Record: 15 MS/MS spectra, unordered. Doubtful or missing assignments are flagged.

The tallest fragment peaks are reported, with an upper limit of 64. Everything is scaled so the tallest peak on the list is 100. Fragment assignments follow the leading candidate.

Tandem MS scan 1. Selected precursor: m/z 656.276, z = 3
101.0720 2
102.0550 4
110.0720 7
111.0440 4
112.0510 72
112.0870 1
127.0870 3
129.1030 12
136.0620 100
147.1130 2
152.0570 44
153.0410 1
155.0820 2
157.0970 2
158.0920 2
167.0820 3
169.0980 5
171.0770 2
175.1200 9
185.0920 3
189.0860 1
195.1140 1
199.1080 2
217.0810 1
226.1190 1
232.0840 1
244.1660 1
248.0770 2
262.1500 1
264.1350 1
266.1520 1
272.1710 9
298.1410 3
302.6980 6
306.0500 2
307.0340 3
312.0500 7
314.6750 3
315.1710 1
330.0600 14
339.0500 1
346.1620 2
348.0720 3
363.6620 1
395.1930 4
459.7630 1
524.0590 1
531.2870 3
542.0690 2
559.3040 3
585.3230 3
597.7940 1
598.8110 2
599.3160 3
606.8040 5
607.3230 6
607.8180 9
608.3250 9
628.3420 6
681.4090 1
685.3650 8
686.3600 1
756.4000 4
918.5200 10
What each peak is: 175.1200 is y1, 262.1500 is y2, 363.6620 is y6^2, 158.0920 is y1-17, 531.2870 is y5-98, 266.1520 is y5-98^2, 628.3420 is y6-98, 314.6750 is y6-98^2, 685.3650 is y7-98, 756.4000 is y8-98, 102.0550 is a1, 110.0720 is H immonium, 112.0870 is R-17 immonium
ID: EGHNEAGTTSEAGPS[Phospho]LSSR
Confidence: uncertain, 55%
Competing matches: EGHNEAGTTSEAGPSLS[Phospho]SR, outside chance, 30%; other, outside chance, 15%
These differ only in where the modification sits.
Protein: HTH La-type RNA-binding domain-containing protein (NCU02720, Q7SGC9)

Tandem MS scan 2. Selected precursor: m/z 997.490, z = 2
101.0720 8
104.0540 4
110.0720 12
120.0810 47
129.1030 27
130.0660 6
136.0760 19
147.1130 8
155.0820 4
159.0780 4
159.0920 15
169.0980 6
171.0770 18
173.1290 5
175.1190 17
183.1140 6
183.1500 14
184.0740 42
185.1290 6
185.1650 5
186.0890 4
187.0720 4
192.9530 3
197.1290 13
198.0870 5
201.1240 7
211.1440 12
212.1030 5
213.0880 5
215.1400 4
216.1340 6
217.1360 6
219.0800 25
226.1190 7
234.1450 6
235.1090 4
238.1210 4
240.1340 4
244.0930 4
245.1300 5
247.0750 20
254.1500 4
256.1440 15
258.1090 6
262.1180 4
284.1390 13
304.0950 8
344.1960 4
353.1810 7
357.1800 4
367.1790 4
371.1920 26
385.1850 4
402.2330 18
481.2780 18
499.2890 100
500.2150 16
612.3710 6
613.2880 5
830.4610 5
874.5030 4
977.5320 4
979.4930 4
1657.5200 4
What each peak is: 147.1130 is y1, 234.1450 is y2, 402.2330 is y4, 499.2890 is y5, 612.3710 is y6, 830.4610 is y8, 977.5320 is y9, 247.0750 is b2, 304.0950 is b3, 129.1030 is y1-18, 216.1340 is y2-18, 481.2780 is y5-18, 219.0800 is a2, 159.0780 is int GT, 169.0980 is int PA, 183.1500 is int LP-28, 211.1440 is int LP, 256.1440 is int PW-28, 284.1390 is int PW, 353.1810 is int PPAS, 367.1790 is int TPW-18, 385.1850 is int TPW, 500.2150 is int PWTD, 104.0540 is M immonium, 120.0810 is F immonium, 159.0920 is W immonium
ID: DMGTPWTDLFAFLPPASK
Confidence: secure, 99%
Modifications: none
Monoisotopic mass: 1992.9655 Da
Matched intensity: 58%
Bond coverage: 9 of 17
Protein: Ash2-trithorax family protein (NCU06993, Q7SAF7)

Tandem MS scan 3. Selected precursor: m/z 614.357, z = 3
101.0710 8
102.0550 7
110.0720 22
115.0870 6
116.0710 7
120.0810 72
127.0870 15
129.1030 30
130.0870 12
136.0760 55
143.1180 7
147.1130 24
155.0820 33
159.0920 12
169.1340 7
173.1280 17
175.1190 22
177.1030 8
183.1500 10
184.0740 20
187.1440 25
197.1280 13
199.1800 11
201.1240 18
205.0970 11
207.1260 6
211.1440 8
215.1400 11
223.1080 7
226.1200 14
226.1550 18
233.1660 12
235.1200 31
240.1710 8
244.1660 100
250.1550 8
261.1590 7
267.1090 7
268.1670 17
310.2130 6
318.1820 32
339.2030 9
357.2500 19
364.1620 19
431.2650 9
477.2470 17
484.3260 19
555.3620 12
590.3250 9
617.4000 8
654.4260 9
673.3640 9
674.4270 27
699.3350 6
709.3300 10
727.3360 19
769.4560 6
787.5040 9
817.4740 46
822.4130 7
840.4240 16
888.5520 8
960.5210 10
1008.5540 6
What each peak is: 147.1130 is y1, 244.1660 is y2, 357.2500 is y3, 617.4000 is y5, 674.4270 is y6, 787.5040 is y7, 888.5520 is y8, 201.1240 is b2, 727.3360 is b6, 840.4240 is b7, 129.1030 is y1-18, 130.0870 is y1-17, 226.1550 is y2-18, 709.3300 is b6-18, 822.4130 is b7-18, 173.1280 is a2, 177.1030 is int GF-28, 183.1500 is int LP-28, 187.1440 is int IT-28, 197.1280 is int IT-18, 205.0970 is int GF, 207.1260 is int PH-28, 211.1440 is int LP, 215.1400 is int IT, 233.1660 is int FI-28, 235.1200 is int PH, 261.1590 is int FI, 267.1090 is int HE, 318.1820 is int LGF, 364.1620 is int PHE, 431.2650 is int LGFI, 477.2470 is int PHEL, 102.0550 is E immonium, 110.0720 is H immonium, 120.0810 is F immonium, 136.0760 is Y immonium
ID: LSYPHELITLGFILPK
Confidence: secure, 99%
Modifications: none
Monoisotopic mass: 1840.0499 Da
Matched intensity: 67%
Bond coverage: 10 of 15
Protein: Mannan polymerase complexes MNN9 subunit (NCU02635, Q7SDH5)

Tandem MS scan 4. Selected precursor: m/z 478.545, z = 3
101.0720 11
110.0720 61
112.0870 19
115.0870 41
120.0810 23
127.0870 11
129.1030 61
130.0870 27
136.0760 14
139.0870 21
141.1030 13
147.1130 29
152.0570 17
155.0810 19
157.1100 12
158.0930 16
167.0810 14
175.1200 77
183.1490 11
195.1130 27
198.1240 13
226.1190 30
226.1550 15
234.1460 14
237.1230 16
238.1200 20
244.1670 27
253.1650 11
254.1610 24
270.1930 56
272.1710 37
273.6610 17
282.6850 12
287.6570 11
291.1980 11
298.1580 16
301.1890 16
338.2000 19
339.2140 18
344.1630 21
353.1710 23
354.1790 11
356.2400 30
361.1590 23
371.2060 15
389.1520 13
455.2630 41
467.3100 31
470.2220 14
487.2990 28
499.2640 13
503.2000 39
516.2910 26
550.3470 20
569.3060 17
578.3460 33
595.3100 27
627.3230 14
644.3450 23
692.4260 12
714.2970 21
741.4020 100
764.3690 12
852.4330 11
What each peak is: 175.1200 is y1, 595.3100 is y4, 298.1580 is y4^2, 157.1100 is y1-18, 158.0930 is y1-17, 110.0720 is H immonium, 112.0870 is R-17 immonium
ID: TTS[Phospho]PASDVPHWR
Confidence: outside chance, 35%
Competing matches: TT[Phospho]SPASDVPHWR, outside chance, 10%; T[Phospho]TSPASDVPHWR, outside chance, 5%; TTSPAS[Phospho]DVPHWR, outside chance, 5%; other, uncertain, 45%
These differ only in where the modification sits.

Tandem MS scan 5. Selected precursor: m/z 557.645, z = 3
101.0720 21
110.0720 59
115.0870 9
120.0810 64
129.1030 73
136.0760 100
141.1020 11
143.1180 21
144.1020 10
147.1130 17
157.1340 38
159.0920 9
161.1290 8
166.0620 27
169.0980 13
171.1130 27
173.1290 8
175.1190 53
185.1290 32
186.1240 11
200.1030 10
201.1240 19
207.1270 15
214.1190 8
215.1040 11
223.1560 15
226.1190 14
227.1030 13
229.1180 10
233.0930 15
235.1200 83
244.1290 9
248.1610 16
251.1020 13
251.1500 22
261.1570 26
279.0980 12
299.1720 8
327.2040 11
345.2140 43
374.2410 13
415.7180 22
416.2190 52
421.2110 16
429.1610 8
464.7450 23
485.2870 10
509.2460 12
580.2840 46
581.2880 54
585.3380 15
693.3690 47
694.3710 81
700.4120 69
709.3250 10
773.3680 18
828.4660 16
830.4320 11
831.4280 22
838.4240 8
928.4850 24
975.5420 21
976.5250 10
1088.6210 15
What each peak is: 175.1190 is y1, 700.4120 is y6, 828.4660 is y7, 975.5420 is y8, 1088.6210 is y9, 171.1130 is b2, 143.1180 is a2, 101.0720 is Q immonium, 120.0810 is F immonium
ID: VAAQNVLFQPNVSKR
Confidence: probable, 90%
Modifications: none
Monoisotopic mass: 1669.9264 Da
Matched intensity: 19%
Bond coverage: 6 of 14
Protein: Nuclear pore complex subunit Nup192 (NCU00273, Q7RZU0)

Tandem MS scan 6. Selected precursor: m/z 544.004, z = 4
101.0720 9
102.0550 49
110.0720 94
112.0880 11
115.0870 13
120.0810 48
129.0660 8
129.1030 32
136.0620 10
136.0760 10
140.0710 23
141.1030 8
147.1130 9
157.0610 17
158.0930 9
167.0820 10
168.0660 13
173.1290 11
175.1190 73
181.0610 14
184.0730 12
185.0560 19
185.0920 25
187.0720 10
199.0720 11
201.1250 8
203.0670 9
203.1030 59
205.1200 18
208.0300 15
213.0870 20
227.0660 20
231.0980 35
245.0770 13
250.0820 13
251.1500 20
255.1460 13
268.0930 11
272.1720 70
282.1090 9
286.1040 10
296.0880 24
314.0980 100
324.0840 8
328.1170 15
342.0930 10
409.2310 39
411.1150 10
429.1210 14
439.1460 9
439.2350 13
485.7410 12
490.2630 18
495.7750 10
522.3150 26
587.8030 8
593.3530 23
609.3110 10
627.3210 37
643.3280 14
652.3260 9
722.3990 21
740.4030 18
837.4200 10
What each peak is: 175.1190 is y1, 272.1720 is y2, 409.2310 is y3, 205.1200 is y3^2, 522.3150 is y4, 593.3530 is y5, 722.3990 is y6, 837.4200 is y7, 227.0660 is b2, 328.1170 is b3, 158.0930 is y1-17, 255.1460 is y2-17, 439.1460 is b4-18, 199.0720 is a2, 101.0720 is Q immonium, 102.0550 is E immonium, 110.0720 is H immonium, 112.0880 is R-17 immonium
ID: [Gln->pyro-Glu]-QDTEETVRKS[Phospho]VDEALHPR
Confidence: uncertain, 60%
Competing matches: [Gln->pyro-Glu]-QDTEET[Phospho]VRKSVDEALHPR, outside chance, 30%; [Gln->pyro-Glu]-QDT[Phospho]EETVRKSVDEALHPR, outside chance, 5%
These differ only in where the modification sits.
Protein: SH3 domain-containing protein (NCU07012, Q7S8D4)

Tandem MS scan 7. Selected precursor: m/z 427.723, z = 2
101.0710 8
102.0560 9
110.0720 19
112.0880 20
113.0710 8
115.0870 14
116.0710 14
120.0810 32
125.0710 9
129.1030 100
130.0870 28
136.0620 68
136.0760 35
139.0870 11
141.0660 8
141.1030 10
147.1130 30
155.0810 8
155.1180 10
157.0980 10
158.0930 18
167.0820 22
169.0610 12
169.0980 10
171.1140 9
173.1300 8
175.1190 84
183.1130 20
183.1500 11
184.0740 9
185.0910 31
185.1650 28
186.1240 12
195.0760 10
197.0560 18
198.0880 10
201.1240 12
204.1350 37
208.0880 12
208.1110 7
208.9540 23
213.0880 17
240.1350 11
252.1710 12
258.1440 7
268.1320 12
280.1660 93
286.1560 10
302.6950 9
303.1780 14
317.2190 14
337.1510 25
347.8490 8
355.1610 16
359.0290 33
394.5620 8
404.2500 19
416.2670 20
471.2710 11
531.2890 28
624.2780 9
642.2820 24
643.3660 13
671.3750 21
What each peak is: 147.1130 is y1, 204.1350 is y2, 317.2190 is y3, 404.2500 is y4, 129.1030 is y1-18, 130.0870 is y1-17, 186.1240 is y2-18, 643.3660 is y7-98, 183.1130 is b2-98, 240.1350 is b3-98
ID: IS[Phospho]GLSLGK
Confidence: probable, 85%
Competing matches: other, outside chance, 15%
Modifications: phosphorylation on S2
Monoisotopic mass: 853.4310 Da
Matched intensity: 22%
Bond coverage: 4 of 7

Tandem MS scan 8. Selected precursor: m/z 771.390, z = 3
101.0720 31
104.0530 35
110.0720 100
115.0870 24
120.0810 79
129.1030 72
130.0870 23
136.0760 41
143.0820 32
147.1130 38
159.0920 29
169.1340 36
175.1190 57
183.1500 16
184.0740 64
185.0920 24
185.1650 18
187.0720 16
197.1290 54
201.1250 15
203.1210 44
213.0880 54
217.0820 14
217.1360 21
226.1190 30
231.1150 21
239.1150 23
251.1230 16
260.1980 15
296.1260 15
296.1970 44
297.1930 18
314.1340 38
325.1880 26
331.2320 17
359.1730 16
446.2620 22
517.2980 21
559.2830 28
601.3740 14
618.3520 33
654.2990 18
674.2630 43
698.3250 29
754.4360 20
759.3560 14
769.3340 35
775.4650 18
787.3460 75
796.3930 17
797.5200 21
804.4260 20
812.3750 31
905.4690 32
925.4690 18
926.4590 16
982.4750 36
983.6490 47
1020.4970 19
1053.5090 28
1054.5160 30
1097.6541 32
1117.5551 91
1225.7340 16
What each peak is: 147.1130 is y1, 260.1980 is y2, 331.2320 is y3, 446.2620 is y4, 517.2980 is y5, 618.3520 is y6, 804.4260 is y7, 905.4690 is y8, 1020.4970 is y9, 1117.5551 is y10, 559.2830 is y10^2, 143.0820 is b2, 674.2630 is b7, 787.3460 is b8, 129.1030 is y1-18, 130.0870 is y1-17, 769.3340 is b8-18, 115.0870 is a2, 759.3560 is a8, 296.1260 is int PDT-18, 296.1970 is int PVV, 314.1340 is int PDT, 359.1730 is int WTA, 159.0920 is W immonium
ID: AAEGETDIPVVIPDTWTADALK
Confidence: secure, 99%
Modifications: none
Monoisotopic mass: 2311.1584 Da
Matched intensity: 39%
Bond coverage: 13 of 21
Protein: methionine--tRNA ligase (NCU07451, Q7SF04)

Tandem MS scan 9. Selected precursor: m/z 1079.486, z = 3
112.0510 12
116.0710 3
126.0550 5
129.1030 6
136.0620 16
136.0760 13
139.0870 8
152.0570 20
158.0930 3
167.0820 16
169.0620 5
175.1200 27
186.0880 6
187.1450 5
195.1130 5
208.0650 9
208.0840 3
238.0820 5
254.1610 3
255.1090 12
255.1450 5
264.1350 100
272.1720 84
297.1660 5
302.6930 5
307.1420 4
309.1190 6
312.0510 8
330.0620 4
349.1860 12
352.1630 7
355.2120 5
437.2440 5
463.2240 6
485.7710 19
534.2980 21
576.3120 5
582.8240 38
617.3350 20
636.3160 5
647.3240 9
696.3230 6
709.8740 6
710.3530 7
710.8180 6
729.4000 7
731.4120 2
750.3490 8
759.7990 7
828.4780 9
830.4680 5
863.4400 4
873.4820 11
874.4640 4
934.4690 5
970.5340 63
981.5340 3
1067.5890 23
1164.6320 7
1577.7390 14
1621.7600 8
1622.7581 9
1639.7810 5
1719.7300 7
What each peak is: 175.1200 is y1, 349.1860 is y3, 463.2240 is y4, 576.3120 is y5, 873.4820 is y8, 437.2440 is y8^2, 970.5340 is y9, 485.7710 is y9^2, 1067.5890 is y10, 534.2980 is y10^2, 1164.6320 is y11, 582.8240 is y11^2, 158.0930 is y1-17, 617.3350 is y12-98^2, 709.8740 is y14-98^2, 750.3490 is y14-17^2, 1622.7581 is b15-98
ID: SS[Phospho]PTWGGRPDQPMSRANS[Phospho]PPPPSLINSSR
Confidence: uncertain, 40%
Competing matches: S[Phospho]SPTWGGRPDQPMSRANS[Phospho]PPPPSLINSSR, outside chance, 35%; SSPT[Phospho]WGGRPDQPMSRANS[Phospho]PPPPSLINSSR, outside chance, 5%; other, outside chance, 20%
These differ only in where the modification sits.

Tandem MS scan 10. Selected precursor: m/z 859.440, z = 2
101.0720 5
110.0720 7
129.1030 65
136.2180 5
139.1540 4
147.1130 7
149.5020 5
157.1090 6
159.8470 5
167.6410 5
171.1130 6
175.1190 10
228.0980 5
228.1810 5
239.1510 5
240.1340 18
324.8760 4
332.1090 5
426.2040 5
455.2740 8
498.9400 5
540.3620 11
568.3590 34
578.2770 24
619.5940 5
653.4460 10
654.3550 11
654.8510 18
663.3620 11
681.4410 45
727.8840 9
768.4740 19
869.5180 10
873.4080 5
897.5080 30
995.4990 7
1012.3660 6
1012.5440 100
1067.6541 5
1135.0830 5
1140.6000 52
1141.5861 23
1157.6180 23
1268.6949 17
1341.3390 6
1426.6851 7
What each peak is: 578.2770 is y6, 455.2740 is b4, 568.3590 is b5, 681.4410 is b6, 768.4740 is b7, 897.5080 is b8, 1012.5440 is b9, 1140.6000 is b10, 1268.6949 is b11, 663.3620 is b12^2, 727.8840 is b13^2, 239.1510 is b2-17, 654.3550 is b12-18^2, 654.8510 is b12-17^2, 228.1810 is a2, 540.3620 is a5, 653.4460 is a6, 869.5180 is a8, 332.1090 is int SED, 101.0720 is Q immonium
ID: RVQAILSEDQKGESSA
Confidence: secure, 99%
Modifications: none
Monoisotopic mass: 1716.8642 Da
Matched intensity: 63%
Bond coverage: 10 of 15
Protein: Cell wall biogenesis protein Ecm15 (NCU06201, U9W4M3)

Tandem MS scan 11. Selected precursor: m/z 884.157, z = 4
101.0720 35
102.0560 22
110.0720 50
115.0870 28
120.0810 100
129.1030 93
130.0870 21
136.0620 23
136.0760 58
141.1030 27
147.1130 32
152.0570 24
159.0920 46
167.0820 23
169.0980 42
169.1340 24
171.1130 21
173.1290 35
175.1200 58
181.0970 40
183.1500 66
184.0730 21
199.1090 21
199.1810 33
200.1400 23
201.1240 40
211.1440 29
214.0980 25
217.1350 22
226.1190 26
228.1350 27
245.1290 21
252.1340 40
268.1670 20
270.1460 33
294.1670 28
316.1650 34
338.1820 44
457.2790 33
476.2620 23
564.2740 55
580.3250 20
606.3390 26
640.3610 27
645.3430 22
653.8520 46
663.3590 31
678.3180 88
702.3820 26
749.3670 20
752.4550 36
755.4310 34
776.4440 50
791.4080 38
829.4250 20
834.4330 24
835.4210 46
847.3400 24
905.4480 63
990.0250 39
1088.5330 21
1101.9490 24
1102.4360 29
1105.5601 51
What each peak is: 175.1200 is y1, 564.2740 is y6, 678.3180 is y7, 791.4080 is y8, 905.4480 is y9, 1105.5601 is y11, 294.1670 is b2, 847.3400 is b7, 1101.9490 is b20^2, 245.1290 is y2-17, 1088.5330 is y11-17, 749.3670 is b7-98, 101.0720 is Q immonium, 102.0560 is E immonium, 110.0720 is H immonium, 136.0760 is Y immonium
ID: RHS[Phospho]TGEVTQGDSSGYQSTEDLISLNLNGGSTSR
Confidence: uncertain, 50%
Competing matches: RHST[Phospho]GEVTQGDSSGYQSTEDLISLNLNGGSTSR, outside chance, 25%; other, outside chance, 25%
These differ only in where the modification sits.

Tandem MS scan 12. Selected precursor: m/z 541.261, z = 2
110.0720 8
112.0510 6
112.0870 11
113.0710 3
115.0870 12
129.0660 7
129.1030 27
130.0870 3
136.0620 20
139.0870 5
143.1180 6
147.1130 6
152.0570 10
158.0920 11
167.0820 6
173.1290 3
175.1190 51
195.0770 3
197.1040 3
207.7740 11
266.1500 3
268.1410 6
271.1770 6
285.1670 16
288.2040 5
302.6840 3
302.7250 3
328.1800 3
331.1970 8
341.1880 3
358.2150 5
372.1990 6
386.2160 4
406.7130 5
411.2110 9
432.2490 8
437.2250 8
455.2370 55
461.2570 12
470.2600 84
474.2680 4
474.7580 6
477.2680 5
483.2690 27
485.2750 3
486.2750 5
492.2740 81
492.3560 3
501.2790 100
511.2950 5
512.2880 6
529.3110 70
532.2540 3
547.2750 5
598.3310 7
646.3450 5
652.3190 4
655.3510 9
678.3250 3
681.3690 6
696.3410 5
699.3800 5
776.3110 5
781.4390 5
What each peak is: 175.1190 is y1, 288.2040 is y2, 529.3110 is y5, 129.0660 is b2, 285.1670 is b3, 386.2160 is b4, 158.0920 is y1-17, 271.1770 is y2-17, 511.2950 is y5-18, 512.2880 is y5-17, 598.3310 is y6-98, 699.3800 is y7-98, 268.1410 is b3-17, 455.2370 is b5-98, 696.3410 is b8-98, 776.3110 is b8-18, 492.2740 is p-98^2, 532.2540 is p-18^2, 112.0870 is R-17 immonium
ID: AGRTS[Phospho]PGSIR
Confidence: secure, 99%
Modifications: phosphorylation on S5
Monoisotopic mass: 1080.5077 Da
Matched intensity: 43%
Bond coverage: 6 of 9
Protein: Senescence domain-containing protein (NCU06989, Q7SAG1)

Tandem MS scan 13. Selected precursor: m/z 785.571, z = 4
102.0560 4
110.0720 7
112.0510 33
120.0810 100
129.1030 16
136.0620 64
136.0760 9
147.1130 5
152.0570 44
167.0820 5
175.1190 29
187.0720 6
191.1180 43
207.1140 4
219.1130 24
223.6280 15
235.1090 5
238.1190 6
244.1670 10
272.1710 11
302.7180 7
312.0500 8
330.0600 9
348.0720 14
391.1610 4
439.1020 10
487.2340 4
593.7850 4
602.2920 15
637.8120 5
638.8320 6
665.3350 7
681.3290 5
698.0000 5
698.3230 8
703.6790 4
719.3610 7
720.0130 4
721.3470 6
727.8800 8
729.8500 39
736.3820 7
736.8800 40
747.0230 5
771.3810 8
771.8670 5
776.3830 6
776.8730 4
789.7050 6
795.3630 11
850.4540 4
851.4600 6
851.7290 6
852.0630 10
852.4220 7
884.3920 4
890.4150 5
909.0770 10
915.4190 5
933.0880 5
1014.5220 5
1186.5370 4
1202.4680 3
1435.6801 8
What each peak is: 175.1190 is y1, 223.6280 is y3^2, 602.2920 is y11^2, 637.8120 is y12^2, 681.3290 is y13^2, 729.8500 is y14^2, 219.1130 is b2, 391.1610 is b4, 915.4190 is y8-17, 1186.5370 is y11-17, 593.7850 is y11-17^2, 721.3470 is y14-17^2, 771.3810 is y15-98^2, 191.1180 is a2, 102.0560 is E immonium, 120.0810 is F immonium
ID: FAGDGEEEDGARS[Phospho]VT[Phospho]PSAPSSVTNGDRDR
Confidence: probable, 90%
Modifications: phosphorylation on S13 and phosphorylation on T15
Monoisotopic mass: 3138.2565 Da
Matched intensity: 39%
Bond coverage: 8 of 28
Protein: Branchpoint-bridging protein (bbp-1, Q8NIW7)

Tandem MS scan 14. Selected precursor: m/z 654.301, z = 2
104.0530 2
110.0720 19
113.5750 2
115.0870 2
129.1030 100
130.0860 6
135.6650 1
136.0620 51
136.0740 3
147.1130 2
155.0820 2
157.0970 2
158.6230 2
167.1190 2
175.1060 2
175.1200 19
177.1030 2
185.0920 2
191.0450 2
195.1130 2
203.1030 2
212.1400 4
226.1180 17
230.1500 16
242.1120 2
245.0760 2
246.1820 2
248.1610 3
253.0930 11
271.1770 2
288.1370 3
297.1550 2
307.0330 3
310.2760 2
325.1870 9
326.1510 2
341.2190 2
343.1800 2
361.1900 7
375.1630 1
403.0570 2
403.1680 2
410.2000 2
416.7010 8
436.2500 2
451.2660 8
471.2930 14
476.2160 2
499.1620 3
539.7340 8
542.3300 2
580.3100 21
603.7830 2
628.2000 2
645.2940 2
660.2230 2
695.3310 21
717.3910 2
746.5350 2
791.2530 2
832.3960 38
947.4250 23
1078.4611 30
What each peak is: 175.1200 is y1, 451.2660 is y3, 580.3100 is y4, 695.3310 is y5, 832.3960 is y6, 416.7010 is y6^2, 947.4250 is y7, 1078.4611 is y8, 539.7340 is y8^2, 603.7830 is y9^2, 230.1500 is b2, 361.1900 is b3, 476.2160 is b4, 271.1770 is y2-17, 212.1400 is b2-18, 343.1800 is b3-18, 645.2940 is p-18^2, 245.0760 is int DE, 253.0930 is int DH, 499.1620 is int MDHD, 104.0530 is M immonium, 110.0720 is H immonium, 136.0740 is Y immonium
ID: TKMDHDEYIR
Confidence: probable, 90%
Modifications: none
Monoisotopic mass: 1306.5976 Da
Matched intensity: 49%
Bond coverage: 8 of 9
Protein: Glucose-6-phosphate 1-dehydrogenase (NCU09111, Q7RV86)

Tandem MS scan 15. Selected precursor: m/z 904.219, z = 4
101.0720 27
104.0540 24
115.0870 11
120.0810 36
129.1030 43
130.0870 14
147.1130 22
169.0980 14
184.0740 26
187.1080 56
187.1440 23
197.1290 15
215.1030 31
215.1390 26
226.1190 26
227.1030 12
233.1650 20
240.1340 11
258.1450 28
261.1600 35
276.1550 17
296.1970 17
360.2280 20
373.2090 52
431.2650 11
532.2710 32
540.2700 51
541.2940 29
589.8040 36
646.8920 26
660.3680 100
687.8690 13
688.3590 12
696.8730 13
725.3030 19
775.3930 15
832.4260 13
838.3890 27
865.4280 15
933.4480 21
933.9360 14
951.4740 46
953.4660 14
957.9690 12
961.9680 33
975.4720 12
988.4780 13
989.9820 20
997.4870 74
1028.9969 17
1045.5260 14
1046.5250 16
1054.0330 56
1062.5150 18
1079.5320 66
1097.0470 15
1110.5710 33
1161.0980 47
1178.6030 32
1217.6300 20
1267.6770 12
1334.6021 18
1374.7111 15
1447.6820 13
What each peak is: 147.1130 is y1, 276.1550 is y2, 373.2090 is y3, 187.1080 is y3^2, 541.2940 is y5, 865.4280 is y15^2, 957.9690 is y17^2, 1028.9969 is y19^2, 261.1600 is b2, 360.2280 is b3, 129.1030 is y1-18, 130.0870 is y1-17, 258.1450 is y2-18, 233.1650 is a2, 240.1340 is int AAP, 431.2650 is int FVLA, 101.0720 is Q immonium, 104.0540 is M immonium, 120.0810 is F immonium
ID: IFVLAAAPQMLGMTLAAANRPITNFSDEEPAPEK
Confidence: probable, 90%
Modifications: none
Monoisotopic mass: 3612.8320 Da
Matched intensity: 29%
Bond coverage: 9 of 33
Protein: Aspartate--tRNA ligase, cytoplasmic (NCU00915, Q7SFD2)

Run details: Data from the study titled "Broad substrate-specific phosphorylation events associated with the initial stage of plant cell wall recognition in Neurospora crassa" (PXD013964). The sample material stems from Neurospora crassa. Peptides were generated by digestion with trypsin. Instrument of acquisition: Q Exactive.